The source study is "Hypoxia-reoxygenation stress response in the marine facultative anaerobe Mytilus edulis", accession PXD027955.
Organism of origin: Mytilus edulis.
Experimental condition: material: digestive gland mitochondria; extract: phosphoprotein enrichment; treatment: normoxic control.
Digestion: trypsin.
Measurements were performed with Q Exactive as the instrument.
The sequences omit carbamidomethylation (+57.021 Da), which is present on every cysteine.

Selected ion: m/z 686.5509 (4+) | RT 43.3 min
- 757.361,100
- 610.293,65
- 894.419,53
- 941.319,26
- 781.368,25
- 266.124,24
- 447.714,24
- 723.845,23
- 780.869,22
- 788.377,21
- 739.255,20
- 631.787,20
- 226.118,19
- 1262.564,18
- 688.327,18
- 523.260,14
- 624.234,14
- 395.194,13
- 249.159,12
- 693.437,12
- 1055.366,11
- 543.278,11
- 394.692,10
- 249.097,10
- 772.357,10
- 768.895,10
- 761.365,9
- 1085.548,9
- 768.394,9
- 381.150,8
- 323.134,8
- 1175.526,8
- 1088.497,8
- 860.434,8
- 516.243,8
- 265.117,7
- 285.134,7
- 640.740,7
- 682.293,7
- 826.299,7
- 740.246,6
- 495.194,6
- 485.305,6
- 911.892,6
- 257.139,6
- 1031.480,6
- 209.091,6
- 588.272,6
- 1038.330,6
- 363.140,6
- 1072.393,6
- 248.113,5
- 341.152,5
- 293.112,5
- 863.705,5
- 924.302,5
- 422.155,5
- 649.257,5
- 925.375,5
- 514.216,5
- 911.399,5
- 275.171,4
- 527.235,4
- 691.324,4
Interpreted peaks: 523.26 y5, 610.29 y6 +S, 757.36 y7 +F, 894.42 y8 +H, 447.71 y8(2+), 1031.48 y9 +H, 516.24 y9(2+), 1088.50 y10 +G, 1175.53 y11 +S, 588.27 y11(2+), 1262.56 y12 +S, 631.79 y12(2+), 688.33 y13(2+) +L, 723.85 y14(2+) +A, 780.87 y15(2+) +N, 266.12 b2 +HQ, 381.15 b3 +D, 495.19 b4 +N, 624.23 b5 +E, 739.26 b6 +D, 826.30 b7 +S, 941.32 b8 +D, 1055.37 b9 +N, 649.26 b11(2+) +KN, 925.38 b17(2+), 772.36 y15-NH3(2+), 248.11 b2-H2O, 249.10 b2-NH3, 363.14 b3-H2O, 924.30 b8-NH3, 1038.33 b9-NH3, 640.74 b11-NH3(2+), 682.29 precursor-NH3(4+), 257.14 internal HF-CO, 285.13 internal HF, 781.37 y15(2+)+i
Potential peptides:
1. HQDNEDSDNKNALSSGHHFSGSFGR, probability 0.99
PTMs: none
Formula: C112H163N39O43
Calculated monoisotopic mass: 2742.1767 Da
Explained intensity: 73%
Bond coverage: 19 of 24
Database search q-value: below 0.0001